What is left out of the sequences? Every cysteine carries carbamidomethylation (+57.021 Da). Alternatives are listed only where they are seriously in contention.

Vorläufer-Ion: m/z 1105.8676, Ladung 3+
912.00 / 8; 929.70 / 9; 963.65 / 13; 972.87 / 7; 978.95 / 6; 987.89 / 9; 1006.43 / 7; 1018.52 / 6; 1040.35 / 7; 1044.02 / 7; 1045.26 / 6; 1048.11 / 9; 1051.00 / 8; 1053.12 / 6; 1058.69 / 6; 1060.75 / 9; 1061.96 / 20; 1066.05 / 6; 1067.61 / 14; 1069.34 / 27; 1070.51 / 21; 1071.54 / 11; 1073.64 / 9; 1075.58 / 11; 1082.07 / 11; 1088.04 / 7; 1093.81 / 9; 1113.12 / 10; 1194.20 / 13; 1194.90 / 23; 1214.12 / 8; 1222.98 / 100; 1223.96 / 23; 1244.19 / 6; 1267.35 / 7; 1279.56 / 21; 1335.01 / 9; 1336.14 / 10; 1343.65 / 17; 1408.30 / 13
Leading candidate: unknown
Neutral mass: 3314.581 Da

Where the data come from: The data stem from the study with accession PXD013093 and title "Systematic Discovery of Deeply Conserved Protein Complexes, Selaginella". Sample source (organism): Selaginella moellendorffii. Sample details: run type: fraction series; material: green tissue; extract: native protein extract, size exclusion chromatography; fraction: SEC fraction 30. Enzyme: trypsin. Spectrometer: Orbitrap Fusion Lumos. Fragment masses are of low resolution, good to about 0.5 m/z.